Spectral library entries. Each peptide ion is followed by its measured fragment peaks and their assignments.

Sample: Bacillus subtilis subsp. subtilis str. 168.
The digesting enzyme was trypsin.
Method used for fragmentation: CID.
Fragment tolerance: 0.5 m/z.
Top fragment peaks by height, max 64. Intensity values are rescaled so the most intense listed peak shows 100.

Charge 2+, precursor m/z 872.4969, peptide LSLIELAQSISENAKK
x=296.15 y=18; x=425.38 y=24; x=443.33 y=12 "y4-NH3"; x=460.40 y=22 "y4"; x=496.35 y=16;
x=538.26 y=30; x=539.33 y=11; x=556.38 y=17 "b5"; x=589.35 y=16 "y5"; x=595.24 y=11;
x=609.55 y=24; x=610.53 y=10; x=627.41 y=25; x=659.54 y=18; x=669.51 y=15 "b6";
x=676.43 y=65 "y6"; x=677.44 y=23 "y6 13C"; x=710.56 y=10; x=712.54 y=11 "a7"; x=716.15 y=28 "y13++";
x=722.56 y=16 "b7-H2O"; x=731.12 y=10; x=740.61 y=20 "b7"; x=772.74 y=32 "y14++"; x=777.81 y=13;
x=789.58 y=38 "y7"; x=808.50 y=11; x=816.43 y=17; x=833.27 y=12; x=840.61 y=14 "a8";
x=841.77 y=10; x=842.70 y=11; x=851.04 y=28; x=851.86 y=29; x=852.77 y=11;
x=854.85 y=33; x=855.63 y=27; x=858.43 y=22; x=863.47 y=27 "precursor-H2O++"; x=864.17 y=13;
x=986.61 y=12 "y9-H2O"; x=987.59 y=36 "y9-NH3"; x=988.73 y=11 "y9-NH3 13C"; x=1004.67 y=70 "y9"; x=1005.67 y=34 "y9 13C";
x=1051.77 y=11 "b10-NH3"; x=1052.78 y=11; x=1058.69 y=12 "y10-NH3"; x=1075.69 y=100 "y10"; x=1076.71 y=51 "y10 13C";
x=1103.92 y=23; x=1171.76 y=11 "y11-NH3"; x=1188.77 y=54 "y11"; x=1189.83 y=35 "y11 13C"; x=1190.83 y=10;
x=1195.99 y=30; x=1253.76 y=10; x=1254.83 y=17; x=1300.08 y=10; x=1300.85 y=11;
x=1317.78 y=57 "y12"; x=1318.85 y=37 "y12 13C"; x=1319.91 y=12; x=1469.87 y=11 "b14"
Probability correct: 99%